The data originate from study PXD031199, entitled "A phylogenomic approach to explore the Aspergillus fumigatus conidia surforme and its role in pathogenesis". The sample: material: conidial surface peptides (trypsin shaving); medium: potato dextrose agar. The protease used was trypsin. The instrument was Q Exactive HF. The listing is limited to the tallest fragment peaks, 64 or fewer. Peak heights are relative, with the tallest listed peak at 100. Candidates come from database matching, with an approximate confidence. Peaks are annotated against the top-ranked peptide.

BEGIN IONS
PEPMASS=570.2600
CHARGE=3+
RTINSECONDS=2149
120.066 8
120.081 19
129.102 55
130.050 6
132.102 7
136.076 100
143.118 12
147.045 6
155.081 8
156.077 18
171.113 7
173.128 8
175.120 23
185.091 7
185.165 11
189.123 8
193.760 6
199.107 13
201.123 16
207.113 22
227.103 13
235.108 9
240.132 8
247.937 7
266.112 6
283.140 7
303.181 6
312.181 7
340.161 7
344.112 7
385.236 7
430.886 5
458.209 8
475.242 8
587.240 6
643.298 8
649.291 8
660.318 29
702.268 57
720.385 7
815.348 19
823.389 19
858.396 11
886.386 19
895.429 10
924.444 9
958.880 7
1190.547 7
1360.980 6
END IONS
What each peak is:
175.12 → y1 +R
312.18 → y2 +H
475.24 → y3 +Y
660.32 → y5 +GQ
823.39 → y6 +Y
130.05 → b1 +[Acetyl]-S
587.24 → b5
702.27 → b6 +D
815.35 → b7 +L
886.39 → b8 +A
458.21 → y3-NH3
643.30 → y5-NH3
858.40 → a8
207.11 → int. AY-CO
235.11 → int. AY
136.08 → imm. Y
ID: [Acetyl]-SGREDDLAYGQYHR
Est. probability: 99%
Precursor mass error: -1.1 ppm
Intensity explained: 51%
Bond coverage: 9 of 13
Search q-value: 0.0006